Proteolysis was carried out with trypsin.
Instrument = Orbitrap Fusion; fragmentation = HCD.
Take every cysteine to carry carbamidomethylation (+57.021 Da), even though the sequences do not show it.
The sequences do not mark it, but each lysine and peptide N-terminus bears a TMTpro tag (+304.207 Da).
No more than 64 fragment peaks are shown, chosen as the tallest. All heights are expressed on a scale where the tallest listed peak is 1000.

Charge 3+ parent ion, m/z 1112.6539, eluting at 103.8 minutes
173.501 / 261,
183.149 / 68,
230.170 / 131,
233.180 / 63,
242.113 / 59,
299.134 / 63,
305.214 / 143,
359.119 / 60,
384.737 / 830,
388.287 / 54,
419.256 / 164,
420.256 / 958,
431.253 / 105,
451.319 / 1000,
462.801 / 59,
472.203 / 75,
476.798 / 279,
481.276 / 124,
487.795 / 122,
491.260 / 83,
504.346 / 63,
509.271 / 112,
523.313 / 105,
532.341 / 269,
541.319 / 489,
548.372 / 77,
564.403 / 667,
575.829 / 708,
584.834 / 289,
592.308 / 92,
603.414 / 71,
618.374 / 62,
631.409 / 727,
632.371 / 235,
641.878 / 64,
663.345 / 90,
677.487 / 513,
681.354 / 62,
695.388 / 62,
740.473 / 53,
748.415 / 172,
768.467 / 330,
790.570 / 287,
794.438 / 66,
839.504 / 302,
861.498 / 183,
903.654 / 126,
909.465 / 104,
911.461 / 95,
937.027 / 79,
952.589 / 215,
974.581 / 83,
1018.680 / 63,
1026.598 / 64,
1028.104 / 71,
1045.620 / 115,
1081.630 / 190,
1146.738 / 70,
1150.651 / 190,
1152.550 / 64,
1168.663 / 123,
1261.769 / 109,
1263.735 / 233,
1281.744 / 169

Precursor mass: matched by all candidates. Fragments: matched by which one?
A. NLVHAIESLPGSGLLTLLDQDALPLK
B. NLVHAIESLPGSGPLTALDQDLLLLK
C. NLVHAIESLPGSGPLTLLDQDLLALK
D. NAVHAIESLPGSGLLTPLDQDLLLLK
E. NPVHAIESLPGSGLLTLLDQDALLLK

Pick B, NLVHAIESLPGSGPLTALDQDLLLLK. Matched b and y ions stand at 17 for A, 23 for B, 17 for C, 9 for D and 5 for E.

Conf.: 99%
Annotated peaks: 242.113: int PGS, 299.134: int PGSG, 305.214: whole tag, 359.119: int DQD, 384.737: b4^2, 419.256: b1, 420.256: b5^2, 451.319: y1, 472.203: int LDQD, 476.798: b6^2, 504.346: a2, 509.271: int PGSGPL, 532.341: b2, 541.319: b7^2, 564.403: y2, 575.829: b8-H2O^2, 584.834: b8^2, 603.414: a3, 631.409: b3, 632.371: b9-H2O^2, 677.487: y3, 740.473: a4, 768.467: b4, 790.570: y4, 839.504: b5, 903.654: y5, 937.027: b16-H2O^2, 952.589: b6, 1018.680: y6, 1028.104: y17^2, 1081.630: b7, 1146.738: y7, 1150.651: b8-H2O, 1168.663: b8, 1261.769: y8, 1263.735: b9-H2O, 1281.744: b9